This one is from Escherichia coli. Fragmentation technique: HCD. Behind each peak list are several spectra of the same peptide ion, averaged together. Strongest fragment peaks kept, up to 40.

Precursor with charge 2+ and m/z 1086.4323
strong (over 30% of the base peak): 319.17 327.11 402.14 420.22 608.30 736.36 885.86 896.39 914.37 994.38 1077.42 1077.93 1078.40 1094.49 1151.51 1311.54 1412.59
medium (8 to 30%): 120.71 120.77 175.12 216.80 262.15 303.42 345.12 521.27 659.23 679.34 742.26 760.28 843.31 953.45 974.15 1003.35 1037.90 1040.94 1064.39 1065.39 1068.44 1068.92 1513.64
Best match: PSC[+57.0215]GPC[+57.0215]TTC[+57.0215]GPTC[+57.0215]GASTTGSR, 0.99
Formula: C81H134N28O34S4
Theoretical neutral mass: 2170.8500 Da
Intensity explained: 79%
Cleavages seen: 18 of 20
Order not shown by the fragments: P5-C6, P11-T12
Ions assigned:
m/z 175.12: y1+
m/z 262.15: y2+
m/z 319.17: y3+
m/z 327.11: b3-H2O+
m/z 345.12: b3+
m/z 402.14: b4+
m/z 420.22: y4+
m/z 521.27: y5+
m/z 608.30: y6+
m/z 659.23: b6+
m/z 679.34: y7+
m/z 736.36: y8+
m/z 742.26: b7-H2O+
m/z 760.28: b7+
m/z 843.31: b8-H2O+
m/z 885.86: y17++
m/z 896.39: y9+
m/z 914.37: y18++
m/z 994.38: y19++
m/z 1003.35: b9-H2O+
m/z 1037.90: y20++
m/z 1077.42: prec-H2O++
m/z 1077.93: prec-NH3++
m/z 1094.49: y11+
m/z 1151.51: y12+
m/z 1311.54: y13+
m/z 1412.59: y14+
m/z 1513.64: y15+